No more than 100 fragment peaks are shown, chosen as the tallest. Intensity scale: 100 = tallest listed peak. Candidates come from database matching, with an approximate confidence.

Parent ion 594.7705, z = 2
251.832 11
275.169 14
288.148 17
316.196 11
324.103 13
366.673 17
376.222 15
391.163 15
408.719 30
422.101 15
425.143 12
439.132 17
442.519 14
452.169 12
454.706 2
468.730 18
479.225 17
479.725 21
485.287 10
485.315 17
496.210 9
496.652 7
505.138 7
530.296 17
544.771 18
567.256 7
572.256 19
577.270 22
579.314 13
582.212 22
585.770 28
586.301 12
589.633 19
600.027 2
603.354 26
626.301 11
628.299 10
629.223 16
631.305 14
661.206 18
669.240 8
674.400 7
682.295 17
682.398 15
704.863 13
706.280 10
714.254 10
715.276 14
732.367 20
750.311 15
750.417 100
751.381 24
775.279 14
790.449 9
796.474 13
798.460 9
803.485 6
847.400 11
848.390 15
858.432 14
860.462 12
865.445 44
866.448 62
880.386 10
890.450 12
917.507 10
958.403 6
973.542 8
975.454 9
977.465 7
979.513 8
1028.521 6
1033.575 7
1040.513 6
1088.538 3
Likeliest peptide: C(cam)YDFQVTGAK, very high, 99%
Elemental formula: C52H77N13O17S
Calculated monoisotopic mass: 1187.5281 Da
Explained intensity: 25%
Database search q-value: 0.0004
Protein's organism: Chlamydomonas reinhardtii
Observed mass: 1187.526 Da
Stretches of unproven order: G8-K10
Matched peaks: 275.169: y3, 376.222: y4, 603.354: y6, 750.417: y7, 865.445: y8, 1028.521: y9, 324.103: b2, 439.132: b3, 714.254: b5, 585.770: precursor-18^2, 391.163: internal DFQ

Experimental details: Taxonomy: Chlamydomonas reinhardtii. Sample conditions: material: purified mitochondria; extract: immunoprecipitation eluate. Enzymatic digestion was performed using trypsin. Spectra were acquired on Q Exactive.